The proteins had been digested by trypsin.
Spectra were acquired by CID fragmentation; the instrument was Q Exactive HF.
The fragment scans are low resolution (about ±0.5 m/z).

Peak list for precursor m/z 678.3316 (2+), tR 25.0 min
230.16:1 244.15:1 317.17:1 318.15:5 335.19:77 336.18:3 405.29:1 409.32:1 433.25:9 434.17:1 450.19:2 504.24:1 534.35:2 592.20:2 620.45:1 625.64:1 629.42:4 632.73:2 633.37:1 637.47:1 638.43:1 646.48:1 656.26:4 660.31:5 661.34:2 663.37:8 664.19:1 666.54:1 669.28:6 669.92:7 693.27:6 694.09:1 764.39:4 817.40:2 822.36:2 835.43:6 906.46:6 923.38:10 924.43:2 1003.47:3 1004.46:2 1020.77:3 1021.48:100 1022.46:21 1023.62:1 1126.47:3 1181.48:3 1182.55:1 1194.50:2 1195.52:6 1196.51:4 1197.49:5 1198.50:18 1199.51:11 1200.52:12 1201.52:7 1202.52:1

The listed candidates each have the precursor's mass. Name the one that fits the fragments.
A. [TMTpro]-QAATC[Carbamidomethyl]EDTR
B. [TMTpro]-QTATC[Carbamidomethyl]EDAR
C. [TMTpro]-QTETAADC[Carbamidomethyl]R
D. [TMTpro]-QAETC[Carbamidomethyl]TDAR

Option C.

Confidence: 0.99
Interpreted peaks: {"y2": 335.19, "y3": 450.19, "y6": 693.27, "y8": 923.38, "b1": 433.25, "b3": 663.37, "b4": 764.39, "b5": 835.43, "b6": 906.46, "b7": 1021.48, "b8": 1181.48, "y2-NH3": 318.15, "b7-H2O": 1003.47, "precursor-H2O++": 669.28, "b1 iso1": 434.17, "b3 iso1": 664.19, "y6 iso1": 694.09, "y8 iso1": 924.43, "b7 iso1": 1022.46, "b8 iso1": 1182.55}